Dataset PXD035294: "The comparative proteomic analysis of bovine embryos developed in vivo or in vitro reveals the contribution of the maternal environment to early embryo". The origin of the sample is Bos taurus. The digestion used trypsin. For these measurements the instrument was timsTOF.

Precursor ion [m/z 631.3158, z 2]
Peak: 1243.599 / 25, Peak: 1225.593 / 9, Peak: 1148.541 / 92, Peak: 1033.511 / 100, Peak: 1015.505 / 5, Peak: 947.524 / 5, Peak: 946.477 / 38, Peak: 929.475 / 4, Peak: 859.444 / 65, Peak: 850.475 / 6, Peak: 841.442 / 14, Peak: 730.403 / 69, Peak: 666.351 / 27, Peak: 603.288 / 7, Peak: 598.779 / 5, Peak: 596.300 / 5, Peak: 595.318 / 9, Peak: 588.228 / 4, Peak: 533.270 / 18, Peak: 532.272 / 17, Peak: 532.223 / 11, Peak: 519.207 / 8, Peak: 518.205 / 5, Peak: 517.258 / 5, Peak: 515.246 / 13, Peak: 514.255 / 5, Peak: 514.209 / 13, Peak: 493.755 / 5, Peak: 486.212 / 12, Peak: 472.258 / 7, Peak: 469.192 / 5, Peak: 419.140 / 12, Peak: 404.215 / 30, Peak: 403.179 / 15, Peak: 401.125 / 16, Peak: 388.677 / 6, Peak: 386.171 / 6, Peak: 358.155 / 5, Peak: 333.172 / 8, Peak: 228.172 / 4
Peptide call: IDSSEVVQAGEK
P(correct): 0.99
Modifications: none; Formula: C52H88N14O22; Calculated monoisotopic mass: 1260.6198 Da; Mass error: -2.1 ppm; Matched intensity: 71%; Backbone bonds with an ion: 8 of 11; Protein match: E3 ubiquitin-protein ligase UHRF1 (UHRF1, A7E320); Organism: Bos taurus; Neutral mass: 1260.617 Da; Order not shown by the fragments: G10-K12
Identified fragments:
1033.511 y(10)
1148.541 y(11)
730.403 y(7)
859.444 y(8)
946.477 y(9)
404.215 y(4)
532.272 y(5)
403.179 b(4)
841.442 y(8)-H2O
514.209 b(5)-H2O
515.246 y(5)-NH3
419.140 int(DSSE)
532.223 b(5)
333.172 y(3)
514.255 y(5)-H2O
517.258 y(10)++
1015.505 y(10)-H2O